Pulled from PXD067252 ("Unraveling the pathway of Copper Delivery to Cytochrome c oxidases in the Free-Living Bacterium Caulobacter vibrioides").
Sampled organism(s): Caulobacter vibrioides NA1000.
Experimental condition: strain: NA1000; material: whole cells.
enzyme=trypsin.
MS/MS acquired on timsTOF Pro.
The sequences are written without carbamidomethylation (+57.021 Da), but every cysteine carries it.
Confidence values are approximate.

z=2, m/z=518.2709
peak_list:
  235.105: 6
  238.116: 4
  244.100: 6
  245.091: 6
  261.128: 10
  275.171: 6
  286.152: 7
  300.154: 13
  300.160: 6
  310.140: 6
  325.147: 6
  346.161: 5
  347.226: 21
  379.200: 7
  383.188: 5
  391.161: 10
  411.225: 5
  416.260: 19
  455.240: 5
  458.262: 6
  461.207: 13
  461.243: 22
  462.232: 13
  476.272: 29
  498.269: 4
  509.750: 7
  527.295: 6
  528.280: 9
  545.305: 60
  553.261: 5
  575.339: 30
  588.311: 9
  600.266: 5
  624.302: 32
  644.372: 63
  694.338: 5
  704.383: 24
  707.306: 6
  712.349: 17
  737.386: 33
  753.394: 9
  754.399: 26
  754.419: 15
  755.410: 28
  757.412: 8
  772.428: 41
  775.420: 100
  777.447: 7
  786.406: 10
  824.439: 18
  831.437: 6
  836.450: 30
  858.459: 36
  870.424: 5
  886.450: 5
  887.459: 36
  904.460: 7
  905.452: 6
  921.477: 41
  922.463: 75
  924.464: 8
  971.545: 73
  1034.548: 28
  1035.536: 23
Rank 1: LM[Oxidation]AEVESLK
Confidence in the match: very high
Calculated mass: 1034.5318 Da
Bond coverage: 6 of 8
From protein: Serine--tRNA ligase (serS, B8GX53)
Position in protein: 73-81
Protein's organism: Caulobacter vibrioides
Residues the ladder does not order: S7-K9
Fragment ions: 775.42 is y7 | 922.46 is y8 | 858.46 is y8-64 | 575.34 is y5 | 476.27 is y4 | 704.38 is y6 | 1035.54 is precursor | 347.23 is y3 | 712.35 is b7-64 | 461.21 is b4 | 300.15 is int(AEV) | 261.13 is b2 | 757.41 is y7-18 | 458.26 is y4-18